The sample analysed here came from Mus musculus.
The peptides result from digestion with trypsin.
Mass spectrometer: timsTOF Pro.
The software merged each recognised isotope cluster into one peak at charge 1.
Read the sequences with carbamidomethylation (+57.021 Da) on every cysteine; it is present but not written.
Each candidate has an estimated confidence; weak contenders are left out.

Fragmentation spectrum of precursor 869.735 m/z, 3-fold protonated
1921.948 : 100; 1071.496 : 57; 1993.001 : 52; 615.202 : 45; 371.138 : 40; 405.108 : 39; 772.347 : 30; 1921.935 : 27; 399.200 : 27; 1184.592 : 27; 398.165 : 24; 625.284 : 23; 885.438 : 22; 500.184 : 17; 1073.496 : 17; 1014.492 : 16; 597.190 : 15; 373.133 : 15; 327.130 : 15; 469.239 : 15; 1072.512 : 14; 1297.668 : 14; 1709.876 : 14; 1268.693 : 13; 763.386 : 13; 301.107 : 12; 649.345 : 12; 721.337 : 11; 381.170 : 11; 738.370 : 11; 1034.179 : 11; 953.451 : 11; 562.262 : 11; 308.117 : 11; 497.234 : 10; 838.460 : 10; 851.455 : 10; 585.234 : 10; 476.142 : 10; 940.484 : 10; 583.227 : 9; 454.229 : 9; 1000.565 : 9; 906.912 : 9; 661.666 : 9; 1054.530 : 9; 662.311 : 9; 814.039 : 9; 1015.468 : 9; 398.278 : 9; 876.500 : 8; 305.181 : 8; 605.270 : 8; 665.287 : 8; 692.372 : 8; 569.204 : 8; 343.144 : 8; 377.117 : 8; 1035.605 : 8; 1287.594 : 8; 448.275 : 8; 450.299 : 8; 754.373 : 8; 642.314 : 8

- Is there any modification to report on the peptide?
  Yes, list cyclisation to pyroglutamate on the N-terminus.

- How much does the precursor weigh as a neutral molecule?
  Neutral mass = 3 × (m/z − 1.00728) = 2606.183 Da.

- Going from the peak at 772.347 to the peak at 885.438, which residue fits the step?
  The observed gap, 113.091, agrees with the residue mass of leucine or isoleucine (L/I), 113.084.

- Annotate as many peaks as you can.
  772.347	y6
885.438	y7 +L
1014.492	y8 +E
1071.496	y9 +G
1184.592	y10 +L
1297.668	y11 +L
649.345	y11 2+
1709.876	y15
1921.948	y17 +PD
1993.001	y18 +A
1054.530	y19 2+ +D
371.138	b3 +(-17.03)-QVC
500.184	b4 +E
615.202	b5 +D
597.190	b5-H2O
343.144	a3
327.130	int. PDN
398.165	int. APDN
405.108	int. CED
476.142	int. CEDA
497.234	int. PDNAV

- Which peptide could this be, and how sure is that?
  {"(-17.03)-QVCEDAPDNAVQLLGELMNQSHR": "confident"}

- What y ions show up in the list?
  y6, y7, y8, y9, y10, y11, y15, y17, y18 and y19.

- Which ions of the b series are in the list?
  b3, b4 and b5.

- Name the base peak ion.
  The peak at m/z 1921.948 is y17: the last 17 residues (PDNAVQLLGELMNQSHR), charge 1+.

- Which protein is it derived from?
  N-acetylgalactosamine kinase (Galk2, Q68FH4), residues 347 to 369.